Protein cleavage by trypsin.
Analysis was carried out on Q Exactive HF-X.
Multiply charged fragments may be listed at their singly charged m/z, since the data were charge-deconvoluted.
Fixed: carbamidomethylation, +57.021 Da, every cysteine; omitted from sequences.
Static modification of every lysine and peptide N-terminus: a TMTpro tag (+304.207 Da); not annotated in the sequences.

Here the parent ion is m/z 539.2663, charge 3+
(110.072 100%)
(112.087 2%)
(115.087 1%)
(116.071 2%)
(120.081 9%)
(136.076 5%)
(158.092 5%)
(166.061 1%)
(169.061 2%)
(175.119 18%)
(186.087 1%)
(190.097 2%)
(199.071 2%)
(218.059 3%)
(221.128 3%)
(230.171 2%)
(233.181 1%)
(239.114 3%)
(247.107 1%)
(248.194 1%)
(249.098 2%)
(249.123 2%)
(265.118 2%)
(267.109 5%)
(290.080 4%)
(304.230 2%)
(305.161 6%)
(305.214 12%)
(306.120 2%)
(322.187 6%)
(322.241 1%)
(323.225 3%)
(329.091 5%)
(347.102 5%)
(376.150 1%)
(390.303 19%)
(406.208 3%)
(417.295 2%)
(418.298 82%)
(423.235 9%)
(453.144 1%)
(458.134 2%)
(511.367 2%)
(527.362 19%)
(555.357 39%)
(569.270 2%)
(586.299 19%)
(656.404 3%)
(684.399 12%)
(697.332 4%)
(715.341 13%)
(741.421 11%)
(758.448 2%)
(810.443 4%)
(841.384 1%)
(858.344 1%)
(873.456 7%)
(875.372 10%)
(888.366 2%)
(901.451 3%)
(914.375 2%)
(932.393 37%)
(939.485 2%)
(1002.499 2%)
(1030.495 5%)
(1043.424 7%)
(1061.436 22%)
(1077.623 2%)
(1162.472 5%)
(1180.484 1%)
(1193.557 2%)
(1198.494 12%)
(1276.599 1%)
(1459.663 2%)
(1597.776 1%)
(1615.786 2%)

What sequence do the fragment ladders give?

In neutral form, the 3+ precursor at m/z 539.2663 has a mass of 1614.777 Da.

Starting from water plus a proton (19.018), the y series reads from the C-terminus:
y1 175.119: +156.101 = R
y2 322.187: +147.068 = F
y3 423.235: +101.048 = T
y4 586.299: +163.064 = Y
y5 715.341: +129.042 = E
y6 875.372: +160.031 = C(+57.02)
y7 932.393: +57.021 = G
y8 1061.436: +129.043 = E
y9 1198.494: +137.058 = H
The last y ion falls 417.29 short of MH+, which corresponds to L/I with the terminal +304.21

b series read N-terminus first; origin at a proton (1.007):
b1 418.298: +417.291 = L/I with the terminal +304.21
b2 555.357: +137.059 = H
b3 684.399: +129.042 = E
b4 741.421: +57.022 = G
b5 901.451: +160.030 = C(+57.02)
b6 1030.495: +129.044 = E
b7 1193.557: +163.062 = Y
(MH+ - H2O) less the final b ion: 404.22 = a gap of unknown composition

Peptide match LHEGCEYTFR; calc. mass 1614.779 Da. Telling L from I takes more than these masses.

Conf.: secure
Marked peaks:
Imm-H	110.07
Imm-R-NH3	112.09
Imm-F	120.08
Imm-Y	136.08
y1-NH3	158.09
y1	175.12
internal GC	218.06
internal TF-CO	221.13
internal HE-CO	239.11
internal YT-H2O	247.11
internal HE-H2O	249.10
internal TF	249.12
internal YT	265.12
internal HE	267.11
internal CE	290.08
y2-NH3	305.16
cleaved tag	305.21
y2	322.19
internal EGC-H2O	329.09
internal EGC	347.10
a1	390.30
y3-NH3	406.21
b1	418.30
y3	423.24
internal CEY	453.14
a2	527.36
b2	555.36
y4-NH3	569.27
y4	586.30
a3	656.40
b3	684.40
y5-H2O	697.33
y5	715.34
b4	741.42
y6-NH3	858.34
a5	873.46
y6	875.37
b5	901.45
y7-H2O	914.38
y7	932.39
a6	1002.50
b6	1030.50
y8-H2O	1043.42
y8	1061.44
y9-H2O	1180.48
b7	1193.56
y9	1198.49
b8-H2O	1276.60
precursor	1615.79